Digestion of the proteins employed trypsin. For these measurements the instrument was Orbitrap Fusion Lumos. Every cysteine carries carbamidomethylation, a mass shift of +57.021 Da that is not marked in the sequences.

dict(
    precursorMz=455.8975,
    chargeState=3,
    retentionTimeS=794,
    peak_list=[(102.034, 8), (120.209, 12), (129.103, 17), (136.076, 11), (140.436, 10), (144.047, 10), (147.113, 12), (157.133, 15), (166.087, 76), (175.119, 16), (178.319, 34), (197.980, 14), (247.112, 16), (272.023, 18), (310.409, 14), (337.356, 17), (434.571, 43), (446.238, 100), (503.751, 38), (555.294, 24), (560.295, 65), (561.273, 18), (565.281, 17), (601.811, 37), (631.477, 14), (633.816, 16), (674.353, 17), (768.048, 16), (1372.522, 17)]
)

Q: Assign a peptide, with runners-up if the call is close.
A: VM(ox)ITTSRDPSSR, 99%

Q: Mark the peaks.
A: 175.119 -> y1, 446.238 -> y4, 561.273 -> y5, 503.751 -> y9²⁺, 560.295 -> y10²⁺, 633.816 -> y11²⁺, 247.112 -> b2, 166.087 -> y3-H2O²⁺, 601.811 -> y11-CH4SO²⁺, 434.571 -> parent-CH4SO³⁺

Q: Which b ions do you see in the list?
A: b2.

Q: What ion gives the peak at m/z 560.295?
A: m/z 560.295 = y10²⁺; the last 10 residues (ITTSRDPSSR), charge 2+.

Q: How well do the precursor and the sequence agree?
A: The deviation from the calculated m/z of 455.8979 is -0.8 ppm.

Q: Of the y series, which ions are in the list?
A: y1, y4, y5, y9, y10 and y11.